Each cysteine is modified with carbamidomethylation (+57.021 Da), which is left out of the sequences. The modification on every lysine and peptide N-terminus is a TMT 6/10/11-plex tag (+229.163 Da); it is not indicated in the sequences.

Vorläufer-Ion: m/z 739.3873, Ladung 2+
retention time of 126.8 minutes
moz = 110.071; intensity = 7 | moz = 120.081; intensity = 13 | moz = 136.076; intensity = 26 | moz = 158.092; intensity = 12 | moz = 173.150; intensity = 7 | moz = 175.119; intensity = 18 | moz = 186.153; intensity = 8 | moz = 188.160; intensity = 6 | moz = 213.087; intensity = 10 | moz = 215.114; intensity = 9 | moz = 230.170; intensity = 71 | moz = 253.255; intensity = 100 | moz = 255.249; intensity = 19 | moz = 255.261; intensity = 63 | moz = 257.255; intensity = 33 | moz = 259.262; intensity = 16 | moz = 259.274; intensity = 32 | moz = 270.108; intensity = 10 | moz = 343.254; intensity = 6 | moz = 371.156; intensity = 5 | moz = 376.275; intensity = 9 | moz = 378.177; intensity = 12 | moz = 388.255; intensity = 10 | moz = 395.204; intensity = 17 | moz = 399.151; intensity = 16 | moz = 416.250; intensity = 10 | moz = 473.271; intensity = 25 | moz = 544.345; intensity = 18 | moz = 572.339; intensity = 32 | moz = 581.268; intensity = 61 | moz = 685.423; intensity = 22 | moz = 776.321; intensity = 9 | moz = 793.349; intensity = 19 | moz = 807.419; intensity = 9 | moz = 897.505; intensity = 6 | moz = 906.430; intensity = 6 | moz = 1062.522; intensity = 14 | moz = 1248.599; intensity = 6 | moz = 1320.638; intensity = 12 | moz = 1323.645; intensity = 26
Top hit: WGVLPDGEYGR, probability 0.99
PTMs: only the fixed ones; Molecular formula: C65[13C]4H101N16[15N]O19; Bond coverage: 7 of 10; From protein: Nacre apextrin-like protein 1 (A0A0K0PV08); Precursor neutral mass: 1476.760 Da
Explained peaks:
175.12  y1 +R
395.20  y3 +YG
581.27  y5 +GE
793.35  y7 +PD
906.43  y8 +L
1062.52  y10 +GV
416.25  b1 +W
473.27  b2 +G
572.34  b3 +V
685.42  b4 +L
897.51  b6 +PD
158.09  y1-NH3
215.11  y2-NH3
378.18  y3-NH3
776.32  y7-NH3
388.26  a1
544.35  a3
213.09  internal PD
270.11  internal PDG
399.15  internal PDGE
136.08  imm. Y
230.17  cleaved tag

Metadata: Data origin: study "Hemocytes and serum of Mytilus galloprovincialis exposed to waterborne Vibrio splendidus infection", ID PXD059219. Sample origin: Mytilus galloprovincialis. Sample conditions: run type: fraction series; material: hemocytes; tmt mix: 5 control and 5 Vibrio splendidus infected pools; fraction: high pH fraction 5. The protease here was trypsin. MS used: LTQ Orbitrap Elite.